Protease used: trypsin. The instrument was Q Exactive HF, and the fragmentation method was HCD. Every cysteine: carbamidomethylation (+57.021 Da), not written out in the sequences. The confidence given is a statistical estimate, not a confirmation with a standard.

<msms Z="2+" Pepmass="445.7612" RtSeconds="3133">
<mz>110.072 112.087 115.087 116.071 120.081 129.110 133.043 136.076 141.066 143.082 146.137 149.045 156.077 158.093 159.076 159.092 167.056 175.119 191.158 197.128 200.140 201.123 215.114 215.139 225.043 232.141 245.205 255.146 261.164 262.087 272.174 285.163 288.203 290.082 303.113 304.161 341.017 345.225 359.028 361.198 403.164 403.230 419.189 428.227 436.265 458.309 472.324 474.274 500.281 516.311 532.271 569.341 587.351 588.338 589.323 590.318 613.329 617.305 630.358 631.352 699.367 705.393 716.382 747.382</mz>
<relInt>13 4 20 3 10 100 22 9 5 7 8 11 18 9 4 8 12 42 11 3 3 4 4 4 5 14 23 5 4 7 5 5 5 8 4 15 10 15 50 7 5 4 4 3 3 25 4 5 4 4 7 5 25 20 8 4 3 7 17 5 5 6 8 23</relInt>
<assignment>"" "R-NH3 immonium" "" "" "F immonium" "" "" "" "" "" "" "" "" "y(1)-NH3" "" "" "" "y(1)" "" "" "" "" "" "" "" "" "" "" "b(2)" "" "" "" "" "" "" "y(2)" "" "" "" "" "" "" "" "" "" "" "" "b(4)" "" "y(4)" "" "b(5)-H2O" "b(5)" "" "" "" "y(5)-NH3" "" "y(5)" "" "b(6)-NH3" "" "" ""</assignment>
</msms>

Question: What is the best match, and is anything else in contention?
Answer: FLNVIER (prob. 98%)

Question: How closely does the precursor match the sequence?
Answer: Theory gives m/z 445.7584; the error is then +6.4 ppm.

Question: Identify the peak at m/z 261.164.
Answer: m/z 261.164, ion b(2), the first 2 residues (FL), charge 1+.

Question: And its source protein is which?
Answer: Lysine-specific demethylase 4B (KDM4B, O94953), residues 829 to 835.

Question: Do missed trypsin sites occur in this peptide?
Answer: None were missed.